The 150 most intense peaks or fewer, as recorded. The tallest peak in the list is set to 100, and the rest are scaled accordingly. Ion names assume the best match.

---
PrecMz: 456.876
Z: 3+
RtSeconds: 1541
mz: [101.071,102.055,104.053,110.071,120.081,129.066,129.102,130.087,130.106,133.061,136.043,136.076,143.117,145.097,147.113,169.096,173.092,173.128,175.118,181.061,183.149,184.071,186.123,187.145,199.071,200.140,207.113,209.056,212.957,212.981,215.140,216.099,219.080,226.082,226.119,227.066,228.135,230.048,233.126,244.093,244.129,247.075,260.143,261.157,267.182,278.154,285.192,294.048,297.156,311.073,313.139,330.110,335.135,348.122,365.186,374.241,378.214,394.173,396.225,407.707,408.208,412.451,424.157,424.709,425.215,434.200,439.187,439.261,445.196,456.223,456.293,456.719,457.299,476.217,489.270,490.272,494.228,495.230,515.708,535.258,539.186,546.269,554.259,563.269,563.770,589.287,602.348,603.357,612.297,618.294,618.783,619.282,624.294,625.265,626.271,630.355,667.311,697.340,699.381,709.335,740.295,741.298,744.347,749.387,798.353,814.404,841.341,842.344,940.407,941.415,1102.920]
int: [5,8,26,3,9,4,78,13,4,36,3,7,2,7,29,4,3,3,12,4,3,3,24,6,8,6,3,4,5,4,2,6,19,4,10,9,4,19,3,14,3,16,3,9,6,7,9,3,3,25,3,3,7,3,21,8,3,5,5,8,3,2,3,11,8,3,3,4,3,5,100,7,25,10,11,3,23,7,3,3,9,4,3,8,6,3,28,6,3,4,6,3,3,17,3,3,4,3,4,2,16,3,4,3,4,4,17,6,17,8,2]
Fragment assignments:
  147.113 y1+ +K
  278.154 y2+ +M
  365.186 y3+ +S
  494.228 y4+ +E
  625.265 y5+ +M
  313.139 y5++
  740.295 y6+ +D
  841.341 y7+ +T
  940.407 y8+ +V
  563.269 y10++ +GK
  244.093 b2+ +DQ
  744.347 b7+
  129.102 y1-H2O+
  130.087 y1-NH3+
  260.143 y2-H2O+
  476.217 y4-H2O+
  554.259 y10-H2O++
  618.294 y11-H2O++
  618.783 y11-NH3++
  226.082 b2-H2O+
  227.066 b2-NH3+
  612.297 b6-NH3+
  216.099 a2+
  285.192 int. GKV
  330.110 int. TDM-H2O
  348.122 int. TDM
  101.071 Imm-Q
  102.055 Imm-E
  104.053 Imm-M
  130.106 y1-H2O+ M+1
  495.230 y4+ M+1
  563.770 y10++ M+1
  619.282 y11-NH3++ M+1
  626.271 y5+ M+1
  741.298 y6+ M+1
  842.344 y7+ M+1
  941.415 y8+ M+1
Sequences that fit:
1. DQGKVTDMESMK: 99%
Explained intensity: 41%
Bonds covered: 9 of 11
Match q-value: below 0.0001
Source protein: Phospholipase B-like 1 (PLBD1, Q9GL30)
Residues: 437-448
Protein's organism: Bos taurus
Order taken from the database: D1-Q2, G3-K4

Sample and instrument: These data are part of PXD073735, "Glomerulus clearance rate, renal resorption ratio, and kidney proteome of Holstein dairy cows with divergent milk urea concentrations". This sample is of Bos taurus origin. Recorded for this sample: strain: German Holstein; material: kidney cortex and medulla; medium: total mixed ration, 15% crude protein. Proteins were subjected to digestion with trypsin. Instrument | Q Exactive HF.